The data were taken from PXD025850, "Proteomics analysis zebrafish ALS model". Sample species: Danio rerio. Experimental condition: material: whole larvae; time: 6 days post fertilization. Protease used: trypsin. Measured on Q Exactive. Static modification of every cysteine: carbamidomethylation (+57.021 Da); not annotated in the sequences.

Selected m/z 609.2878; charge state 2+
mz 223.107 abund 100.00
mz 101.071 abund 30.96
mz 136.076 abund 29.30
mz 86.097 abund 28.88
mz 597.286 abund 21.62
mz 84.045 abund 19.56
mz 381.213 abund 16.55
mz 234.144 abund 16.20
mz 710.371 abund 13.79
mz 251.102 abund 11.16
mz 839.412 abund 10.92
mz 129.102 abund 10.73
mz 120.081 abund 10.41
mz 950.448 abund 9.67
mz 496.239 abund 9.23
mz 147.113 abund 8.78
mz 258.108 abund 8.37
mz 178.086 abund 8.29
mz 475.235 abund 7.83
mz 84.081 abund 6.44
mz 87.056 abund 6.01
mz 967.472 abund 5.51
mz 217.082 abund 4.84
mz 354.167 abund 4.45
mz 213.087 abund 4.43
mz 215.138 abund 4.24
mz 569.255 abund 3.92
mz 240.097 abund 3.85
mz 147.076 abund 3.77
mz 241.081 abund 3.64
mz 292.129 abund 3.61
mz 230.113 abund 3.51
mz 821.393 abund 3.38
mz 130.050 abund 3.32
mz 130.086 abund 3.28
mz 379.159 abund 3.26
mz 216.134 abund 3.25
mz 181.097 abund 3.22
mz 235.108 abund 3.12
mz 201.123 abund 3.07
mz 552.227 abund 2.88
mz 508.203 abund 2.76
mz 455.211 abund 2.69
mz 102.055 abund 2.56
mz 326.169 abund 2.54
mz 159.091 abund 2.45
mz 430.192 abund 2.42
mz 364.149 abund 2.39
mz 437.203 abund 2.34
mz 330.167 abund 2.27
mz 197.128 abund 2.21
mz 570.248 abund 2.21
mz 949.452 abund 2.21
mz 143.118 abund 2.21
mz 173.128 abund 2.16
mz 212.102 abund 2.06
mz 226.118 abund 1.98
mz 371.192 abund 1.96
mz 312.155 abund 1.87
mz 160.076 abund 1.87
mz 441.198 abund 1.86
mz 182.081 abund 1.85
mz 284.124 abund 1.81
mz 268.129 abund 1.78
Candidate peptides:
- SYQEITDFSK (confidence 0.99)
Mods: none | Formula: C54H80N12O20 | Calculated monoisotopic mass: 1216.5612 Da | Error: -0.1 ppm | Explained intensity: 84% | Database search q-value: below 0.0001 | From protein: Myomesin-2 isoform X1 (myom2b, A0AC58H3X5) | Residues: 904-913 | Species: Danio rerio | Measured neutral mass: 1216.561 Da | Residues whose order the peaks leave open: S1-Y2
Peak annotations: Imm-E-H2O at 84.045 | Imm-K-NH3 at 84.081 | Imm-L/I at 86.097 | Imm-Q at 101.071 | Imm-E at 102.055 | Imm-F at 120.081 | y1-H2O+ at 129.102 | y1-NH3+ at 130.086 | Imm-Y at 136.076 | y1+ at 147.113 | int IT-H2O at 197.128 | int IT at 215.138 | y2-H2O+ at 216.134 | int TD at 217.082 | a2+ at 223.107 | int QE-CO at 230.113 | y2+ at 234.144 | int FS at 235.108 | int QE-H2O at 240.097 | b2+ at 251.102 | int QE at 258.108 | int YQ at 292.129 | int ITD-H2O at 312.155 | int ITD at 330.167 | int TDF at 364.149 | int QEI at 371.192 | b3+ at 379.159 | y3+ at 381.213 | y8-H2O++ at 475.235 | y4+ at 496.239 | b4+ at 508.203 | y5+ at 597.286 | y6+ at 710.371 | y7+ at 839.412 | y8-H2O+ at 949.452 | y8-NH3+ at 950.448 | y8+ at 967.472